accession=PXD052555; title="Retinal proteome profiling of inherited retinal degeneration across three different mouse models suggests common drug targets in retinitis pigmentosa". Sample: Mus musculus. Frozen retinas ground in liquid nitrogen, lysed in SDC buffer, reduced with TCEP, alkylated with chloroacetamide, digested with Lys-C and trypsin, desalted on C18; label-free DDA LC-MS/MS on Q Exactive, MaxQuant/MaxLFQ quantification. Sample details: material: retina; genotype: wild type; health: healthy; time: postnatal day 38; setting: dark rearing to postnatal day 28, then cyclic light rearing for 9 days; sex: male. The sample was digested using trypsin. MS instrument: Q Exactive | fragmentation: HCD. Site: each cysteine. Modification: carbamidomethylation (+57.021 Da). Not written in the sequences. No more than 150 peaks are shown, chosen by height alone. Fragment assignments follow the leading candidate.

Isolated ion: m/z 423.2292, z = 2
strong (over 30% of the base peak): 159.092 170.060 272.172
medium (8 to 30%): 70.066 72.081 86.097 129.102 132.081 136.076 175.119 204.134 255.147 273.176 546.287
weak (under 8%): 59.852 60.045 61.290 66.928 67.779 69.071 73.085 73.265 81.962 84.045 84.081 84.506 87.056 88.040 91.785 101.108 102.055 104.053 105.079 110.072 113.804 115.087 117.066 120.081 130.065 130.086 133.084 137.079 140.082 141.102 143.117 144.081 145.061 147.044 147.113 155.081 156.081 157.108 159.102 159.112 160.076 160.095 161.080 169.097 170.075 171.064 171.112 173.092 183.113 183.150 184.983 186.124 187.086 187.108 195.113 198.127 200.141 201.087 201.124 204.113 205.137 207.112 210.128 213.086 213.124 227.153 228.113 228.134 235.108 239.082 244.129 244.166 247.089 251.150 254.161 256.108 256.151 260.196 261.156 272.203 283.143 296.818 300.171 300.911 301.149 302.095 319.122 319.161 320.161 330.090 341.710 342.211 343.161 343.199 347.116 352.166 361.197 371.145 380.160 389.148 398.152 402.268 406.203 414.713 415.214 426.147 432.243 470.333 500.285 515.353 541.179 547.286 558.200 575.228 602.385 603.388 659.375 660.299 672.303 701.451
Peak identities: 272.172 = a(2) | 159.092 = immonium W | 86.097 = immonium L/I | 204.134 = y(2) | 273.176 = a(2) isotope | 546.287 = y(5) | 129.102 = y(1)-H2O | 84.081 = immonium K-NH3 | 319.161 = y(3) | 147.113 = y(1) | 200.141 = internal IN-CO | 659.375 = y(6) | 228.134 = internal IN | 414.713 = prec-NH3 2+ | 130.086 = y(1)-NH3 | 186.124 = y(2)-H2O | 415.214 = prec-NH3 2+ isotope | 432.243 = y(4) | 547.286 = y(5) isotope | 300.171 = b(2) | 205.137 = y(2) isotope | 88.040 = immonium D | 87.056 = immonium N | 301.149 = y(3)-H2O | 343.161 = internal NID | 320.161 = y(3) isotope | 101.108 = immonium K | 187.108 = y(2)-NH3
Proposed peptide: WINIDGK (prob. 99%)
Modifications: none
Chemical formula: C39H60N10O11
Mass error: -0.5 ppm
From protein: Regulator of G-protein signaling 9 (Rgs9, O54828)
Residues: 362-368
Protein's organism: Mus musculus
Observed mass: 844.444 Da
Stretches of unproven order: none
Another precursor seems to contribute: SGVSLAALK (2+), giving 145.061 = b(2) | 244.129 = b(3) | 260.196 = y(2) | 402.268 = y(4) | 515.353 = y(5) | 602.385 = y(6) | 701.451 = y(7)